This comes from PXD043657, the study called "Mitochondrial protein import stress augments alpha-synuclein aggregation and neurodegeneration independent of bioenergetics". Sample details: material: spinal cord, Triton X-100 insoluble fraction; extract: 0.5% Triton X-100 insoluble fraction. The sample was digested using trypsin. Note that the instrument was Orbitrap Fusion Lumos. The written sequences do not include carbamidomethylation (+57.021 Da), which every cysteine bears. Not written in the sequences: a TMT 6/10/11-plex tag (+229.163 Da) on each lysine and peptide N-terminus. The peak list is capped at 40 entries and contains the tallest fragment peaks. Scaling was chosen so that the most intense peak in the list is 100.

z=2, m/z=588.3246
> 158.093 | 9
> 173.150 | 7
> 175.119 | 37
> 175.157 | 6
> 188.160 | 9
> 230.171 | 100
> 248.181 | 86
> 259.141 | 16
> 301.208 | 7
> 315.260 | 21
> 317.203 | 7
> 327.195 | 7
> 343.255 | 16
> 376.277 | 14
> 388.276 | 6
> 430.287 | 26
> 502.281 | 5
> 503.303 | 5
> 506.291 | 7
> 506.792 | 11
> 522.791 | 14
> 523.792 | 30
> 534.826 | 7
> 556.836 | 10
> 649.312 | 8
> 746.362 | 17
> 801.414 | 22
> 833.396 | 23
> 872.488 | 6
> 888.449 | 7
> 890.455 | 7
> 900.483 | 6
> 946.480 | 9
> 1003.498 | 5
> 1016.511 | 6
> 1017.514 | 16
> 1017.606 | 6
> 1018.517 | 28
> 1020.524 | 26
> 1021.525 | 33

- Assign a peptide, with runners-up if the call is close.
  1. ISPGCGVTR - 0.99

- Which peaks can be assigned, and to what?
  y1	175.119
y6	649.312
y7	746.362
y8	833.396
b1	343.255
b2	430.287
b6	801.414
b7	900.483
y1-NH3	158.093
y2-NH3	259.141
a1	315.260
a7	872.488
intact tag	230.171

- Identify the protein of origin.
  Keratin, type II cuticular Hb5 (Krt85, Q9Z2T6), residues 8 to 16.

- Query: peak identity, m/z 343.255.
  m/z 343.255 represents b1, namely the first residue (I), charge 1+.

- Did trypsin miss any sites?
  There are none.

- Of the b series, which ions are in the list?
  b1, b2, b6 and b7.